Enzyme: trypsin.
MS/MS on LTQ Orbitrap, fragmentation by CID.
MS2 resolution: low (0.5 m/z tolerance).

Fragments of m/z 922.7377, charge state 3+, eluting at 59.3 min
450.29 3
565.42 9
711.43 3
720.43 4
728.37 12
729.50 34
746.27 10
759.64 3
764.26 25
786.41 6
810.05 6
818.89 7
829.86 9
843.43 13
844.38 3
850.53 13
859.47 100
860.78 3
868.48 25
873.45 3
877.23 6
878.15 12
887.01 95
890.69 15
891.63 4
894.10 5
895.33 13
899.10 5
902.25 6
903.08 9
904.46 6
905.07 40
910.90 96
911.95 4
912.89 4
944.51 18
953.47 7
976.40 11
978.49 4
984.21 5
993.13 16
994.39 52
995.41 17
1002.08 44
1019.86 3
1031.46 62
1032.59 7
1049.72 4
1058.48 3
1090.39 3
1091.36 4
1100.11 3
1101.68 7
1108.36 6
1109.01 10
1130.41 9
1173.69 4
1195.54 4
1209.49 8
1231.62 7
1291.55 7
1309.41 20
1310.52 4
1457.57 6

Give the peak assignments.
450.29 (y4); 565.42 (y5); 728.37 (y6); 729.50 (y13(2+)); 746.27 (b7-H2O); 764.26 (b7); 786.41 (y14(2+)); 810.05 (b15-H2O(2+)); 818.89 (b15(2+)); 829.86 (y15(2+)); 843.43 (y7); 844.38 (y7 13C); 859.47 (b16-H2O(2+)); 868.48 (b16(2+)); 878.15 (y16-H2O(2+)); 887.01 (y16(2+)); 895.33 (b8); 903.08 (b17-H2O(2+)); 944.51 (y8); 976.40 (b9-H2O); 993.13 (y18-H2O(2+)); 994.39 (b9); 995.41 (b9 13C); 1002.08 (y18(2+)); 1031.46 (y9); 1032.59 (y9 13C); 1058.48 (y19(2+)); 1101.68 (b20(2+)); 1109.01 (y20(2+)); 1130.41 (y10); 1173.69 (y21(2+)); 1195.54 (b11); 1231.62 (y11); 1309.41 (b12); 1310.52 (b12 13C); 1457.57 (y13)

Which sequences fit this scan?
* EAGYETIMVNSNPETVSTDYDTSDK [99%]

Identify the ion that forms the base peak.
What appears at m/z 859.47 is b16-H2O(2+), namely the first 16 residues (EAGYETIMVNSNPETV), charge 2+ after loss of water.

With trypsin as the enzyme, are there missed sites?
Count: 0.